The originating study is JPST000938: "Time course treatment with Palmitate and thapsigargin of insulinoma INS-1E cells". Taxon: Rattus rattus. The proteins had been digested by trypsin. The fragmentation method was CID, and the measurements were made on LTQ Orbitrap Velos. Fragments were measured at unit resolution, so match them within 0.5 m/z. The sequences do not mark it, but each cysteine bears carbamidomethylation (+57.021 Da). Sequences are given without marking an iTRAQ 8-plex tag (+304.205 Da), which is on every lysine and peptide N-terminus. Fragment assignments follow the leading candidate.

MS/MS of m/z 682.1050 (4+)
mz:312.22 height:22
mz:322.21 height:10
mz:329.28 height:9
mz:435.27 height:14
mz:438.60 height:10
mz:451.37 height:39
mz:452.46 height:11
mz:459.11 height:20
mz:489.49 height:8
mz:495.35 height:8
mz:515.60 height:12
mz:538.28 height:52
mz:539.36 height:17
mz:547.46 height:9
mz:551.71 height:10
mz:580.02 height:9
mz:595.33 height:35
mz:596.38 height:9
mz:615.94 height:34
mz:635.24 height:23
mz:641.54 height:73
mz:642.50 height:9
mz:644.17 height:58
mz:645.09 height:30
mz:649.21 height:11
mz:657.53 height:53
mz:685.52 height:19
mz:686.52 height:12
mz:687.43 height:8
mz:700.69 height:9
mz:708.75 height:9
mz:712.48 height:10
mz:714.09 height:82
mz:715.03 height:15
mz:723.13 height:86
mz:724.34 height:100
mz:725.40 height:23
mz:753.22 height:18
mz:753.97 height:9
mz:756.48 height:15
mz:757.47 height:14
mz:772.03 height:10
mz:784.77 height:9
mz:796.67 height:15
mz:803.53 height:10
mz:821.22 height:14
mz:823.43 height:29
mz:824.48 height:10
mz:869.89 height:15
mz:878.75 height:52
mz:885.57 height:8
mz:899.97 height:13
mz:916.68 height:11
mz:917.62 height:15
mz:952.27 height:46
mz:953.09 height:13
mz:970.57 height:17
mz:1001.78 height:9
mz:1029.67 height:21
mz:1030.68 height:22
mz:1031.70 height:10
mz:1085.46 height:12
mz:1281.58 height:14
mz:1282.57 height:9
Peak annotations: y2 +M[Oxidation]R = 322.21, y3 +L = 435.27, y4 +C = 595.33, y5 +E = 724.34, y6 +V = 823.43, y7 +F = 970.57, y8 +D = 1085.46, y10 +PV = 1281.58, y10++ = 641.54, b2 +AI = 489.49, b6++ = 495.35, b8++ +LQ = 615.94, b10++ +TL = 723.13, b12++ +PV = 821.22, b13++ +D = 878.75, b14++ +F = 952.27, b15++ +V = 1001.78, b10-H2O++ = 714.09, y4 isotope = 596.38, y5 isotope = 725.40, y6 isotope = 824.48, y10 isotope = 1282.57
Suggested sequence: AIHTFDLQTLPVDFVECLM[Oxidation]R (very strong, 99%)
Modifications: oxidation on M19; Calculated monoisotopic mass: 2724.3922 Da; Precursor mass error: -0.5 ppm; Backbone bonds with an ion: 11 of 19; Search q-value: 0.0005; Residues the ladder does not order: A1-I2, H3-D6, L7-Q8, T9-L10, P11-V12, M19-R20